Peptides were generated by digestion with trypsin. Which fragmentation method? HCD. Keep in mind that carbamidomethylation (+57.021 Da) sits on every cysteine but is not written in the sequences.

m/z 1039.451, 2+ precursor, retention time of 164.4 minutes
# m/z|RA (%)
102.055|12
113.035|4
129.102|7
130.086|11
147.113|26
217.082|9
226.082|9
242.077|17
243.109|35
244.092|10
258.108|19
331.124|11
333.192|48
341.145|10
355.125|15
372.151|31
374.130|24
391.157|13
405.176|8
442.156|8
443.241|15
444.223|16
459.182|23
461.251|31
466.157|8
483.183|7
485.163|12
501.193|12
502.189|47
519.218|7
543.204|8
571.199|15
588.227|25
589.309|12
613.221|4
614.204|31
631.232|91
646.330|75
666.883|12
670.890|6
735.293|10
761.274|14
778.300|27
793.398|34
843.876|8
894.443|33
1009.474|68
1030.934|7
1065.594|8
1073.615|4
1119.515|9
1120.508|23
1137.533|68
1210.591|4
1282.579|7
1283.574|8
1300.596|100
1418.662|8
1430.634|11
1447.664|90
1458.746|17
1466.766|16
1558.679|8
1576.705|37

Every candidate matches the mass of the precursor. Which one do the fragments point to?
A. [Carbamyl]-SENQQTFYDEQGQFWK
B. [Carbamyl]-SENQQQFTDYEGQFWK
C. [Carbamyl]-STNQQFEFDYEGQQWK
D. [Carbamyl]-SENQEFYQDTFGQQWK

Option: D; peptide: [Carbamyl]-SENQEFYQDTFGQQWK. Looking at matched b and y ions, we get 6 for A, 5 for B, 5 for C and 16 for D.

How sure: 0.99
Explained peaks:
102.06 Imm-E
129.10 y1-H2O
130.09 y1-NH3
147.11 y1
217.08 internal DT
226.08 internal EN-H2O
242.08 b2-H2O
243.11 internal NQ
244.09 internal EN
258.11 internal QE
333.19 y2
372.15 internal ENQ
374.13 b3
405.18 internal QEF
443.24 y3-H2O
444.22 y3-NH3
461.25 y3
485.16 b4-NH3
501.19 internal ENQE
502.19 b4
519.22 internal NQEF
589.31 y4
613.22 b5-H2O
614.20 b5-NH3
631.23 b5
646.33 y5
761.27 b6-NH3
778.30 b6
793.40 y6
843.88 y13-H2O++
894.44 y7
1009.47 y8
1030.93 precursor-NH3++
1119.52 y9-H2O
1120.51 y9-NH3
1137.53 y9
1282.58 y10-H2O
1283.57 y10-NH3
1300.60 y10
1430.63 y11-NH3
1447.66 y11
1576.71 y12